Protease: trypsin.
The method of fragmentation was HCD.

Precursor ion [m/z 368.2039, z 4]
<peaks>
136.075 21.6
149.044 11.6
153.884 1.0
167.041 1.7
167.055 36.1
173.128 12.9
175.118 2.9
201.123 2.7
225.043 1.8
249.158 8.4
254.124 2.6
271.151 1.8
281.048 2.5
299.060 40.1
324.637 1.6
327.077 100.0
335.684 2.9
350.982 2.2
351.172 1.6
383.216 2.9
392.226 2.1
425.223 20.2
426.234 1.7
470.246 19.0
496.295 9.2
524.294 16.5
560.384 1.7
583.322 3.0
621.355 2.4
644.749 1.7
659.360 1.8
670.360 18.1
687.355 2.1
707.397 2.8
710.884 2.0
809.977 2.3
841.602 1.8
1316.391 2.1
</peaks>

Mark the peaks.
y1 at 175.118; y3 at 383.216; y4 at 470.246; y6 at 670.360; y6^2 at 335.684; y7^2 at 392.226; b2 at 271.151; b4 at 425.223; b5 at 524.294; b6 at 687.355; b2-NH3 at 254.124; b3-NH3 at 351.172; a5 at 496.295; a6 at 659.360; imm(Y) at 136.075

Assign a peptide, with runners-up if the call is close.
NRPGVYISLSAHR [0.99]